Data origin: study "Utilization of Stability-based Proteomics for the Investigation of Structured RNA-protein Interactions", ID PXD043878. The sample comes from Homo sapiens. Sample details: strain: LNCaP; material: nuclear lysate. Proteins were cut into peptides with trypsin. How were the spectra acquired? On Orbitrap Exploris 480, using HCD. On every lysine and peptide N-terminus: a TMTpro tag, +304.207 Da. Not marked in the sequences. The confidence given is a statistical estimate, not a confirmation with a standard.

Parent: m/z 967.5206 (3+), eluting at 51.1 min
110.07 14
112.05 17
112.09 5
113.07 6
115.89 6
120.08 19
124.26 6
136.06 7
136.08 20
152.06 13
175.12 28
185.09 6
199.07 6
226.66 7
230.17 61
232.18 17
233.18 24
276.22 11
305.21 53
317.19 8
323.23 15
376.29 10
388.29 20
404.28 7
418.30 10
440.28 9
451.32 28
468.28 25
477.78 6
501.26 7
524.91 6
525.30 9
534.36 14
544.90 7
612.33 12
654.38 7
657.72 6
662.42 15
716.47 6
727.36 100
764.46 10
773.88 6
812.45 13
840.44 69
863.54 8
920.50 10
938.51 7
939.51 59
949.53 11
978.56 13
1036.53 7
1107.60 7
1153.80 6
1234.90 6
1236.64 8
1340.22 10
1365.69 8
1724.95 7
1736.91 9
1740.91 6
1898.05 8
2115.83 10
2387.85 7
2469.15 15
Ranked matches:
* YGSDIVPFSKVDEEQM(ox)K	90%
Chemical formula: C111[13C]21H209N23[15N]6O40S
Explained intensity: 51%
Cleavages seen: 7 of 16
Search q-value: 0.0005
Taxon: Homo sapiens
Measured neutral mass: 2899.540 Da
Interpreted peaks:
120.08,F immonium
136.08,Y immonium
305.21,tag ion
440.28,a1
451.32,y1
468.28,b1
525.30,b2
534.36,y2-CH4SO
612.33,b3
662.42,y3-CH4SO
727.36,b4
764.46,internal-PFSK
812.45,a5
840.44,b5
863.54,internal-PFSKV
920.50,y5-CH4SO
939.51,b6
978.56,internal-PFSKVD
1898.05,y11-CH4SO